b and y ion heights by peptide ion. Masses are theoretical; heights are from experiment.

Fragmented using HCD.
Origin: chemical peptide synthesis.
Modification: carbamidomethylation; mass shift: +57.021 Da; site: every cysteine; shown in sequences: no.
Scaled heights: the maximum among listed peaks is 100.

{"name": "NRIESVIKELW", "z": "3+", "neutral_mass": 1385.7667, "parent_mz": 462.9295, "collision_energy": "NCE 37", "peak_list": {"600.31": [100.0, "b5"],"513.28": [63.0, "b4"],"699.38": [53.0, "b6"],"205.10": [50.0, "y1"],"271.15": [44.0, "b2"],"812.46": [40.0, "b7"],"575.32": [36.0, "y4"],"688.40": [25.0, "y5"],"384.24": [23.0, "b3"],"535.30": [20.0, "b9++"],"318.18": [13.0, "y2"],"591.85": [7.0, "b10++"],"940.56": [7.0, "b8"],"447.22": [3.0, "y3"],"257.14": [2.0, "b4++"],"300.66": [2.0, "b5++"]}}

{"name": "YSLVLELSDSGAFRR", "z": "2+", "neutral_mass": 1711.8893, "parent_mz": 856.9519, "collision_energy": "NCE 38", "peak_list": {"175.12": [100.0, "y1"],"693.38": [92.3, "y6"],"251.10": [76.9, "b2"],"364.19": [63.5, "b3"],"675.36": [28.9, "y12++"],"463.26": [26.9, "b4"],"504.76": [21.2, "y9++"],"1008.52": [21.2, "y9"],"1250.65": [21.2, "y11"],"625.83": [19.2, "y11++"],"895.44": [19.2, "y8"],"1137.56": [17.3, "y10"],"775.42": [15.4, "y14++"],"731.90": [11.5, "y13++"],"808.41": [11.5, "y7"],"569.29": [9.6, "y10++"],"705.38": [7.7, "b6"],"448.22": [3.8, "y8++"],"576.34": [3.8, "b5"],"606.35": [3.8, "y5"],"1349.72": [3.8, "y12"],"331.22": [1.9, "y2"]}}

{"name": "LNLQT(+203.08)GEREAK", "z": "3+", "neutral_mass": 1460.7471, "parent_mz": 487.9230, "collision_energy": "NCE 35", "peak_list": {"228.13": [100.0, "b2"],"689.36": [30.0, "y6"],"341.22": [23.0, "b3"],"218.15": [15.0, "y2"],"147.11": [11.0, "y1"],"503.29": [11.0, "y4"],"632.34": [3.0, "y5"],"347.19": [2.0, "y3"],"469.28": [1.0, "b4"]}}

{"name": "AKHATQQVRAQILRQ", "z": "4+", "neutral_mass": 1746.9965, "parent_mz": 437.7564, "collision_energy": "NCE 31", "peak_list": {"556.34": [100.0, "y9++"],"492.31": [67.0, "y8++"],"516.96": [46.0, "y13+++"],"620.37": [29.0, "y10++"],"416.26": [24.0, "y3"],"559.66": [22.0, "y14+++"],"408.24": [21.0, "b4"],"610.34": [21.0, "b11++"],"442.77": [18.0, "y7++"],"670.89": [18.0, "y11++"],"337.20": [17.0, "b3"],"706.41": [17.0, "y12++"],"200.14": [12.0, "b2"],"546.31": [10.0, "b10++"],"303.18": [9.0, "y2"],"529.35": [9.0, "y4"],"407.23": [8.0, "b11+++"],"666.88": [8.0, "b12++"],"147.08": [5.0, "y1"],"169.10": [4.0, "b3++"]}}

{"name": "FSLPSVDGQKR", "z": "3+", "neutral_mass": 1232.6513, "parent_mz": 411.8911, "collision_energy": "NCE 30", "peak_list": {"443.74": [100.0, "y8++"],"789.42": [53.0, "y7"],"603.32": [24.0, "y5"],"395.21": [21.0, "y7++"],"488.29": [19.0, "y4"],"702.39": [19.0, "y6"],"886.47": [17.0, "y8"],"235.11": [12.0, "b2"],"175.12": [11.0, "y1"],"500.28": [7.0, "y9++"],"351.70": [5.0, "y6++"],"244.65": [3.0, "y4++"],"303.21": [2.0, "y2"],"302.16": [1.0, "y5++"],"543.80": [1.0, "y10++"]}}

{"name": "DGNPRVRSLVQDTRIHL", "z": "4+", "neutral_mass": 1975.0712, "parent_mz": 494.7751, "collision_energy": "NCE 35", "peak_list": {"669.35": [100.0, "b12++"],"320.20": [95.0, "y5++"],"532.29": [49.0, "b14+++"],"611.84": [39.0, "b11++"],"615.67": [35.0, "b16+++"],"132.10": [28.0, "y1"],"547.81": [11.0, "b10++"],"269.16": [10.0, "y2"],"569.98": [10.0, "b15+++"],"498.27": [5.0, "b9++"],"754.42": [5.0, "y6"],"441.73": [4.0, "b8++"],"639.39": [4.0, "y5"],"173.06": [3.0, "b2"],"398.21": [3.0, "b7++"],"287.10": [2.0, "b3"],"382.24": [2.0, "y3"],"491.28": [2.0, "y8++"],"564.00": [2.0, "y14+++"],"719.87": [2.0, "b13++"],"854.47": [2.0, "b15++"],"882.48": [2.0, "y7"],"538.35": [1.0, "y4"]}}

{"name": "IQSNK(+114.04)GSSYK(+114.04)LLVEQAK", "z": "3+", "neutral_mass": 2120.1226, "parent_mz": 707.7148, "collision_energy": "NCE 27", "peak_list": {"940.50": [100.0, "y15++"],"687.40": [48.0, "y6"],"800.49": [47.0, "y7"],"242.15": [36.0, "b2"],"574.32": [34.0, "y5"],"475.25": [25.0, "y4"],"839.96": [14.0, "y13++"],"1042.63": [14.0, "y8"],"521.82": [10.0, "y8++"],"1004.53": [10.0, "y16++"],"346.21": [9.0, "y3"],"661.33": [9.0, "b10++"],"896.98": [9.0, "y14++"],"1436.77": [9.0, "y12"],"218.15": [8.0, "y2"],"329.18": [8.0, "b3"],"147.11": [7.0, "y1"],"603.35": [7.0, "y9++"],"685.36": [7.0, "b5"],"717.87": [6.0, "b11++"],"718.89": [6.0, "y12++"],"1079.51": [6.0, "b9"],"888.47": [5.0, "b14++"],"1205.69": [5.0, "y9"],"1292.72": [5.0, "y10"],"646.86": [4.0, "y10++"],"774.41": [4.0, "b12++"],"443.22": [2.0, "b4"],"690.38": [2.0, "y11++"],"823.95": [2.0, "b13++"],"829.42": [2.0, "b7"],"916.45": [2.0, "b8"],"1379.75": [2.0, "y11"]}}

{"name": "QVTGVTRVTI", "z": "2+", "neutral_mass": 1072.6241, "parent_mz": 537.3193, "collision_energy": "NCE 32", "peak_list": {"846.50": [100.0, "y8"],"745.46": [40.0, "y7"],"589.37": [39.0, "y5"],"688.44": [12.0, "y6"],"228.13": [10.0, "b2"],"233.15": [6.0, "y2"],"471.77": [6.0, "b9++"],"132.10": [5.0, "y1"],"488.32": [5.0, "y4"],"945.57": [5.0, "y9"],"329.18": [2.0, "b3"],"423.76": [1.0, "y8++"]}}

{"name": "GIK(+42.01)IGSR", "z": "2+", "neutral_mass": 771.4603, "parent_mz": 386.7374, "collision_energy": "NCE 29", "peak_list": {"602.36": [100.0, "y5"],"432.26": [79.0, "y4"],"319.17": [58.0, "y3"],"341.22": [22.0, "b3"],"171.11": [14.0, "b2"],"175.12": [14.0, "y1"],"301.68": [14.0, "y5++"],"262.15": [3.0, "y2"],"358.23": [3.0, "y6++"]}}

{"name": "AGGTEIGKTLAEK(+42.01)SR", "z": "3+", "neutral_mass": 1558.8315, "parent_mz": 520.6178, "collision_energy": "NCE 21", "peak_list": {"637.36": [100.0, "y11++"],"516.30": [98.0, "y9++"],"716.39": [92.0, "y13++"],"572.84": [83.0, "y10++"],"632.34": [77.0, "y5"],"744.90": [68.0, "y14++"],"561.30": [47.0, "y4"],"745.42": [39.0, "y6"],"687.88": [24.0, "y12++"],"316.67": [23.0, "y5++"],"815.43": [20.0, "b9"],"529.26": [19.0, "b6"],"287.14": [16.0, "b4"],"416.18": [16.0, "b5"],"500.28": [16.0, "b11++"],"432.26": [15.0, "y3"],"464.76": [15.0, "b10++"],"129.07": [12.0, "b2"],"928.51": [12.0, "b10"],"262.15": [10.0, "y2"],"186.09": [8.0, "b3"],"373.21": [7.0, "y6++"],"649.85": [6.0, "b13++"],"714.38": [6.0, "b8"],"281.15": [5.0, "y4++"],"408.22": [5.0, "b9++"],"564.80": [5.0, "b12++"],"846.47": [5.0, "y7"],"487.79": [4.0, "y8++"],"999.55": [4.0, "b11"],"175.12": [1.0, "y1"],"423.74": [1.0, "y7++"]}}

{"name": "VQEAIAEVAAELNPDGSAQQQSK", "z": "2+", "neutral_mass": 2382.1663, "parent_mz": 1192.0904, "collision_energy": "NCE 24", "peak_list": {"1045.49": [100.0, "y10"],"1159.53": [63.0, "y11"],"1543.73": [40.0, "y15"],"1272.62": [35.0, "y12"],"1111.56": [34.0, "b11"],"840.45": [32.0, "b8"],"1472.70": [32.0, "y14"],"1401.66": [28.0, "y13"],"911.48": [24.0, "b9"],"982.52": [23.0, "b10"],"1224.65": [21.0, "b12"],"1338.69": [20.0, "b13"],"741.38": [19.0, "b7"],"833.41": [15.0, "y8"],"428.21": [13.0, "b4"],"541.30": [12.0, "b5"],"1642.80": [12.0, "y16"],"1842.88": [12.0, "y18"],"612.34": [11.0, "b6"],"490.26": [10.0, "y4"],"234.14": [8.0, "y2"],"362.20": [7.0, "y3"],"618.32": [7.0, "y5"],"689.36": [7.0, "y6"],"1771.85": [6.0, "y17"],"228.13": [5.0, "b2"],"357.18": [4.0, "b3"],"776.39": [4.0, "y7"],"948.44": [4.0, "y9"]}}

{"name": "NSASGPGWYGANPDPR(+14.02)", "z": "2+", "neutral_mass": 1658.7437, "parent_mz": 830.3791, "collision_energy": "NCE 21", "peak_list": {"286.19": [100.0, "y2"],"1374.57": [52.0, "b14"],"903.43": [36.0, "y8"],"740.37": [29.0, "y7"],"694.32": [21.0, "y13++"],"1243.59": [21.0, "y11"],"498.27": [20.0, "y4"],"622.30": [17.0, "y11++"],"650.81": [17.0, "y12++"],"757.33": [16.0, "b8"],"1162.49": [15.0, "b12"],"920.39": [14.0, "b9"],"612.31": [13.0, "y5"],"729.84": [12.0, "y14++"],"1300.61": [12.0, "y12"],"1048.45": [8.0, "b11"],"1387.64": [8.0, "y13"],"360.15": [7.0, "b4"],"273.12": [6.0, "b3"],"773.36": [6.0, "y15++"],"1089.51": [6.0, "y9"],"202.08": [5.0, "b2"],"417.17": [5.0, "b5"],"683.35": [4.0, "y6"],"1146.53": [3.0, "y10"],"571.25": [2.0, "b7"],"977.41": [2.0, "b10"]}}

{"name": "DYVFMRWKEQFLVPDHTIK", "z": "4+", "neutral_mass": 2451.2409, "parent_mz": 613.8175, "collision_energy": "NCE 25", "peak_list": {"710.38": [100.0, "y6"],"355.70": [59.5, "y6++"],"613.33": [47.6, "y5"],"822.41": [45.2, "b12++"],"725.39": [42.8, "y17+++"],"765.86": [38.1, "b11++"],"692.37": [31.0, "y16+++"],"279.10": [23.8, "b2"],"871.94": [14.3, "b13++"],"378.17": [11.9, "b3"],"548.61": [9.5, "b12+++"],"809.45": [9.5, "y7"],"510.91": [7.1, "b11+++"],"405.23": [4.8, "y7++"],"498.30": [4.8, "y4"],"581.63": [4.8, "b13+++"],"147.11": [2.4, "y1"],"812.38": [2.4, "b6"]}}